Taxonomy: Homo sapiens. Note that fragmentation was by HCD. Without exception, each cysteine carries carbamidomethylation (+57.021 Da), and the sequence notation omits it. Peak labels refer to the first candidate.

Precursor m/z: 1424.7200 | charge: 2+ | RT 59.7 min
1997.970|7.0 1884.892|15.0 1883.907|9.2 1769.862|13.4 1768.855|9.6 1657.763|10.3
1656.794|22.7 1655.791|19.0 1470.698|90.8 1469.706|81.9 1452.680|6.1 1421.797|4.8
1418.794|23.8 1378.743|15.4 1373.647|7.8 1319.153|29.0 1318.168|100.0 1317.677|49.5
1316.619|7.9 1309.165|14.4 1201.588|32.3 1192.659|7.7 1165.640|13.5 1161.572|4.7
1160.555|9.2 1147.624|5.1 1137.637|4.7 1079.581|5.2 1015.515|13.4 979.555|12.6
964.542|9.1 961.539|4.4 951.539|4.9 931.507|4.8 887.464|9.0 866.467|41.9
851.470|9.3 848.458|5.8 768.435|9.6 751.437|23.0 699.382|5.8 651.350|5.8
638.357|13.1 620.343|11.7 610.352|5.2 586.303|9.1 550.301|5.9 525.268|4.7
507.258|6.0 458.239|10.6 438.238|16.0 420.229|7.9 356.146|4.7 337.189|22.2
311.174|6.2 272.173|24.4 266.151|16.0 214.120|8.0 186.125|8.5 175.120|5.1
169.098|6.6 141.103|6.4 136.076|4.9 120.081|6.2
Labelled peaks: y26 2+ 1318.168; y15 1470.698; y12 1201.588; y2 272.173; y16 1656.794; int PPAA 337.189; int PPA 266.151; int PPAAT 438.238; b13 1378.743; y18 1884.892; y26-H2O 2+ 1309.165; y17 1769.862; y10 1015.515; y4 458.239; b9 851.470; y5 586.303; b10 964.542; y8 887.464; a2 186.125; b2 214.120; y13 1316.619; y14 1373.647; b12 1192.659; y19 1997.970; int PA 169.098; int PA-CO 141.103; b3 311.174; y15-H2O 1452.680; b6 550.301; b7 651.350; y6 699.382; b11 1079.581; y1 175.120; int PPAATS 525.268
Best match: NVPPAATSLIDLWPGN[+0.9840]GEGASTLQGEPR - very high, 99%
Elemental formula: C124H194N34O43
Mass error: +7.6 ppm
Share of listed intensity explained: 55%
Neutral mass: 2847.425 Da